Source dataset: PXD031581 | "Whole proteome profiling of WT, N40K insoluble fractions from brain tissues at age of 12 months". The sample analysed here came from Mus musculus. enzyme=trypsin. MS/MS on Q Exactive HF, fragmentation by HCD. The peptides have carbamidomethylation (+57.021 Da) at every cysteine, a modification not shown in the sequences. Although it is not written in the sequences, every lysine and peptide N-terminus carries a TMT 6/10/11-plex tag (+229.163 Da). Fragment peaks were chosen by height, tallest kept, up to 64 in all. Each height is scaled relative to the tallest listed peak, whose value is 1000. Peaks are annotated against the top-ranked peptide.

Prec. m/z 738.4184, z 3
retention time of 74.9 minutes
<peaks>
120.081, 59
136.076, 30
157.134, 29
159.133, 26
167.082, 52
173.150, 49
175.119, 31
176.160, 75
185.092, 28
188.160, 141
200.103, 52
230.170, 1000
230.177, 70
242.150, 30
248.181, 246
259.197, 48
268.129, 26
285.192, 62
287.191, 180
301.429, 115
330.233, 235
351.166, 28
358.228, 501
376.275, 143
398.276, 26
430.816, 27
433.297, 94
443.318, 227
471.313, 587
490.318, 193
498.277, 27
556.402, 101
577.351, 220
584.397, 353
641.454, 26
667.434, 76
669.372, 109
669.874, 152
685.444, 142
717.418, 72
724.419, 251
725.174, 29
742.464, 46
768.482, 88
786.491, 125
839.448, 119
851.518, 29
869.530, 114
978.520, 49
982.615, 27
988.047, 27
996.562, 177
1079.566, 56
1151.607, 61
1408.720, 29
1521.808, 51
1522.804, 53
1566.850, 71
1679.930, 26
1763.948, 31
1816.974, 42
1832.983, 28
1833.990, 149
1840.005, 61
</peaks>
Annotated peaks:
y1 376.28
y2 433.30
y3 490.32
y4 577.35
y5 724.42
y6 839.45
y7++ 498.28
b1 287.19
b2 358.23
b3 471.31
b4 584.40
b5 685.44
b6 786.49
y7-NH3 978.52
y8-NH3 1079.57
b5-H2O 667.43
b6-H2O 768.48
b7-CH4SO 869.53
b8-CH4SO 982.62
a1 259.20
a2 330.23
a3 443.32
a4 556.40
imm F 120.08
whole tag 230.17
Peptide: GAILTTM[Oxidation]LATRN[Deamidated]FSGGK (secure, 99%)
PTMs: oxidation on M7 and deamidation on N12; Error: +1.9 ppm; Explained intensity: 68%; Bond coverage: 13 of 16; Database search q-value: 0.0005; Taxon: Mus musculus; Precursor neutral mass: 2212.233 Da; Residues whose order the peaks leave open: M7-T10